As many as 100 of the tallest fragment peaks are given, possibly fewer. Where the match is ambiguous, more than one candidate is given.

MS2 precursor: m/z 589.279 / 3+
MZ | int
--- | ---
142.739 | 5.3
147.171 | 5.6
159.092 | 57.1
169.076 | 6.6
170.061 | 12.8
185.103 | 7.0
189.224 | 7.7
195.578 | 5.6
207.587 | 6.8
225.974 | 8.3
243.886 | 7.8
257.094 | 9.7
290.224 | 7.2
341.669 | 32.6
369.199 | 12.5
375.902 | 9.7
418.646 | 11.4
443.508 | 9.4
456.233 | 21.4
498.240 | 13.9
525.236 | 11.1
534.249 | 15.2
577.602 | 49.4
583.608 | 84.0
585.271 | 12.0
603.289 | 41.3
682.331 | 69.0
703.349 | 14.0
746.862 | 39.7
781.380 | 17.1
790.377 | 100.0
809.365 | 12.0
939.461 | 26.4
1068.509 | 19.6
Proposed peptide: WSSSIHEKEPESHGR - high
Modifications: none
Chemical formula: C75H112N24O26
Explained intensity: 77%
Cleavages seen: 10 of 14
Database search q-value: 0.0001
Stretches of unproven order: S4-I5, K8-E9, H13-R15
Matched peaks: 790.377 -> y14^2+; 583.608 -> precursor-NH3^3+; 682.331 -> y6; 159.092 -> imm W; 603.289 -> y10^2+; 746.862 -> y13^2+; 341.669 -> y6^2+; 939.461 -> y8; 456.233 -> y4; 1068.509 -> y9; 781.380 -> y14-H2O^2+; 534.249 -> b9-NH3^2+; 703.349 -> y12^2+; 498.240 -> y13^3+; 369.199 -> y3; 585.271 -> y5; 809.365 -> b7-H2O; 185.103 -> y3^2+

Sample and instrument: This sample is of Arabidopsis thaliana origin. The sample: strain: PSB-D; material: cell suspension culture. enzyme=trypsin. Spectra from Q Exactive.